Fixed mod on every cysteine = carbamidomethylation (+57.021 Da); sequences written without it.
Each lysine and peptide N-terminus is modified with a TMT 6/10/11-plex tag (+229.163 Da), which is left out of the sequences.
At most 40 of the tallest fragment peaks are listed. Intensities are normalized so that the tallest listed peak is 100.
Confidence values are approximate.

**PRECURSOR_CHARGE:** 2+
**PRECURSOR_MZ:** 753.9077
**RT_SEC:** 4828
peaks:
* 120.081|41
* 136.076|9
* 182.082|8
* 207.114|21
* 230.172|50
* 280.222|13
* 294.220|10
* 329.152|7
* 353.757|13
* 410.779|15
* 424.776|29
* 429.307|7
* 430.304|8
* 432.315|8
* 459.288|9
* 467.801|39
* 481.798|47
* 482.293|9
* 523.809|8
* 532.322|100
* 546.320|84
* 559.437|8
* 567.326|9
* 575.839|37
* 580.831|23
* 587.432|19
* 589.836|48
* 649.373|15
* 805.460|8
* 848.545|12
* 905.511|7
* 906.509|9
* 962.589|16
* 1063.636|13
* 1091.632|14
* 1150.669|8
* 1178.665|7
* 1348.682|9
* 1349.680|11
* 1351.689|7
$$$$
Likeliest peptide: KFNNESFY (prob. 0.99)
Elemental formula: C65[13C]8H105N13[15N]2O19 | Precursor mass error: +5.9 ppm | Matched intensity: 51% | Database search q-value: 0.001 | From protein: Transcriptional regulator, GntR family (Dhaf_4635, B8FXN5) | Protein positions: 118-125 | Organism: Desulfitobacterium hafniense | Precursor neutral mass: 1505.801 Da | Cleavage: one end was not made by the enzyme | Stretches of unproven order: F2-N3
Annotation:
| m/z | ion |
|---|---|
| 120.081 | imm F |
| 136.076 | imm Y |
| 182.082 | y1 |
| 230.172 | intact tag |
| 329.152 | y2 |
| 481.798 | b4^2+ |
| 546.320 | b5^2+ |
| 559.437 | a1 |
| 580.831 | b6-H2O^2+ |
| 587.432 | b1 |
| 589.836 | b6^2+ |
| 848.545 | b3 |
| 962.589 | b4 |
| 1063.636 | a5 |
| 1091.632 | b5 |
| 1150.669 | a6 |
| 1178.665 | b6 |

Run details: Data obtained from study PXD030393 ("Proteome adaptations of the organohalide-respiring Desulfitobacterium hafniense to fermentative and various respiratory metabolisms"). Taxon: Desulfitobacterium hafniense DCB-2. The sample: strain: DCB-2; material: cells; extract: OFF-Gel peptide fraction; fraction: 07. Cleavage enzyme: trypsin. Spectra were recorded on Orbitrap Fusion Lumos using HCD fragmentation.